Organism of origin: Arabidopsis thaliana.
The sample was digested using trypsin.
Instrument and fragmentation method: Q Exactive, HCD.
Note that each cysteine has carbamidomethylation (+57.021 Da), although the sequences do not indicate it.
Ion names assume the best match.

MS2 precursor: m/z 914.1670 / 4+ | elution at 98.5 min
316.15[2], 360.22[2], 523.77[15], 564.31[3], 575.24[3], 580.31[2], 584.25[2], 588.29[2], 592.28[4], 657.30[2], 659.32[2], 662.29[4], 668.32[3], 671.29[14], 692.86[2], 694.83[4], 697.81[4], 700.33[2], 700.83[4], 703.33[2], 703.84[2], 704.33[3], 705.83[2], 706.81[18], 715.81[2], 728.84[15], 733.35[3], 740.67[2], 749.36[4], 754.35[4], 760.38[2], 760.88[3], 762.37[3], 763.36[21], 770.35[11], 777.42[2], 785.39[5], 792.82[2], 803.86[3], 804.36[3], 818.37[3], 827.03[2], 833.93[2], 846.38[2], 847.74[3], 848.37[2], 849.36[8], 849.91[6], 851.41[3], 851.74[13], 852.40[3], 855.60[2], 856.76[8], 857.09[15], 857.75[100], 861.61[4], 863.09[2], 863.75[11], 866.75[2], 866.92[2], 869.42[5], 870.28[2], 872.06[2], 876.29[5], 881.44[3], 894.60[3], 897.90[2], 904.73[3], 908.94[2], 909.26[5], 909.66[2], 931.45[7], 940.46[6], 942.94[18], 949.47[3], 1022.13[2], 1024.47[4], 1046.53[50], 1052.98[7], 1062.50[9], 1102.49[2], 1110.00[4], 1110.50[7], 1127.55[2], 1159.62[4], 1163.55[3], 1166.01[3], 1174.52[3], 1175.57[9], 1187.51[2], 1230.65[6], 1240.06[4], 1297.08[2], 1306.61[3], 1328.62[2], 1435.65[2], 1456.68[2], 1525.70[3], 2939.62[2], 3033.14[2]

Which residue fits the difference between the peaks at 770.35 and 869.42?
The interval measures 99.07 and matches valine (V), residue mass 99.07.

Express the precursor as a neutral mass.
3652.639 Da, where the mass equals 4 times (m/z − 1.00728).

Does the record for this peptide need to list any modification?
No, none to report.

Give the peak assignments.
770.35 [y7+], 869.42 [y8+ +V], 940.46 [y9+ +A], 1328.62 [y13+], 700.33 [y14++ +A], 1456.68 [y15+ +G], 728.84 [y15++], 785.39 [y16++ +L], 849.91 [y17++ +E], 942.94 [y19++ +GE], 1024.47 [y20++ +Y], 1052.98 [y21++ +G], 1110.00 [y22++ +N], 1174.52 [y23++ +E], 1240.06 [y24++ +M], 827.03 [y24+++], 592.28 [b5+], 818.37 [b7+ +PE], 931.45 [b8+ +I], 1062.50 [b9+ +M], 1175.57 [b10+ +I], 588.29 [b10++], 1306.61 [b11+ +M], 1435.65 [b12+ +E], 803.86 [b14++ +NG], 851.41 [y8-H2O+], 852.40 [y8-NH3+], 1166.01 [y23-NH3++], 575.24 [b5-NH3+], 909.66 [precursor-H2O++++], 804.36 [b14++ iso1], 1110.50 [y22++ iso1]

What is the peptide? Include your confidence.
DKYANPEIMIMENGYGEELGASDSVAVGTADHNR [99%]

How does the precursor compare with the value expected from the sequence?
By calculation the m/z is 914.1675, which means an error of -0.6 ppm.